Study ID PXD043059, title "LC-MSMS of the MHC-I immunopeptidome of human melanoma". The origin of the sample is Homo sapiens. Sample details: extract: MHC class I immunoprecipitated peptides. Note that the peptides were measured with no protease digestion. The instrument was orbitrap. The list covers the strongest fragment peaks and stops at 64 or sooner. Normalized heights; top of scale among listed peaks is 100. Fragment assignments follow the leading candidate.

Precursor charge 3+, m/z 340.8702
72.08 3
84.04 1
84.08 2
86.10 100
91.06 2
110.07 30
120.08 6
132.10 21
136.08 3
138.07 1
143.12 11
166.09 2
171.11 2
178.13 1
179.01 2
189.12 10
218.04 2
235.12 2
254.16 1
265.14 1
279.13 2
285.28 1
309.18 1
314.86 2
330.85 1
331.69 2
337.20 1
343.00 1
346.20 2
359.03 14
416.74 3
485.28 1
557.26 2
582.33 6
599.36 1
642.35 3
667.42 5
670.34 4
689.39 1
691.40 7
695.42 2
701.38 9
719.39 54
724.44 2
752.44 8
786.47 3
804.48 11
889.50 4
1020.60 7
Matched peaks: 86.10 = imm(L/I), 110.07 = imm(H), 132.10 = y(1)+, 171.11 = y(2)-H2O+, 189.12 = y(2)+, 235.12 = b(2)+, 254.16 = int PR, 331.69 = b(6)++, 416.74 = b(8)++, 582.33 = int PRIASG, 691.40 = a(7)+, 701.38 = b(7)-H2O+, 719.39 = b(7)+, 786.47 = y(8)+, 889.50 = b(9)+, 1020.60 = prec+
Assignment: HPRIASGLGL
Assignment confidence: 0.99
Modifications: none; Monoisotopic mass: 1019.5876 Da; Precursor mass error: +1.1 ppm; Share of listed intensity explained: 71%; Residues whose order the peaks leave open: H1-P2, R3-S6